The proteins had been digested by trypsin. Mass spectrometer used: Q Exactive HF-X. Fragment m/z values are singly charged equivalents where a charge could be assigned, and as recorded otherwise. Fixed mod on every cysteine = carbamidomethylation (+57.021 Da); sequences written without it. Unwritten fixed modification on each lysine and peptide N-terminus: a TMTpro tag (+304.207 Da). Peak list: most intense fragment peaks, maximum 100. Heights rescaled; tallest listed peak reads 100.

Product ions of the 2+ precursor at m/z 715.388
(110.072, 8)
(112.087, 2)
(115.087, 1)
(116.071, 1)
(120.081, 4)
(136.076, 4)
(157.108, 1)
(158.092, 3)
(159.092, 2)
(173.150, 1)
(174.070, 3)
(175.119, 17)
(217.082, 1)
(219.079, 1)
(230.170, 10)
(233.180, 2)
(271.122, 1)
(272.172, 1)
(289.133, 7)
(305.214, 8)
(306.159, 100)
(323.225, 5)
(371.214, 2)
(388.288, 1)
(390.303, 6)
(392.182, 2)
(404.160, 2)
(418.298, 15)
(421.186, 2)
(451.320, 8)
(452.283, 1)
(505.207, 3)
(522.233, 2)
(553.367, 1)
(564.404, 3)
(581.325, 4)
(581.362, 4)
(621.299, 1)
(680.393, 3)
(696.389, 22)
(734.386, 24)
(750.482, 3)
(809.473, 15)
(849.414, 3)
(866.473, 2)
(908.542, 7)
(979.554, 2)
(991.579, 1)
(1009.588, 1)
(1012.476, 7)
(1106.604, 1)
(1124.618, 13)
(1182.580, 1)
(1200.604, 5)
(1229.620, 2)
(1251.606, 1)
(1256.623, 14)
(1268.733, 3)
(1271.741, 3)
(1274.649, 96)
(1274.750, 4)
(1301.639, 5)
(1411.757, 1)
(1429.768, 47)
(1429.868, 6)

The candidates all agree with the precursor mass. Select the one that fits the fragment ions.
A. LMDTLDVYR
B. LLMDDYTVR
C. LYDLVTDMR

C

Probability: 99%
Fragment matches: y1 +R 175.119, y2 +M 306.159, y3 +D 421.186, y4 +T 522.233, y5 +V 621.299, y6 +L 734.386, y7 +D 849.414, y8 +Y 1012.476, b1 +L 418.298, b2 +Y 581.362, b3 +D 696.389, b4 +L 809.473, b5 +V 908.542, b6 +T 1009.588, b7 +D 1124.618, y1-H2O 157.108, y1-NH3 158.092, y2-NH3 289.133, y3-NH3 404.160, y4-NH3 505.207, b6-H2O 991.579, b7-H2O 1106.604, a1 390.303, a2 553.367, p 1429.768, internal TD 217.082, internal YDL 392.182, imm R-NH3 112.087, imm Y 136.076, whole tag 305.214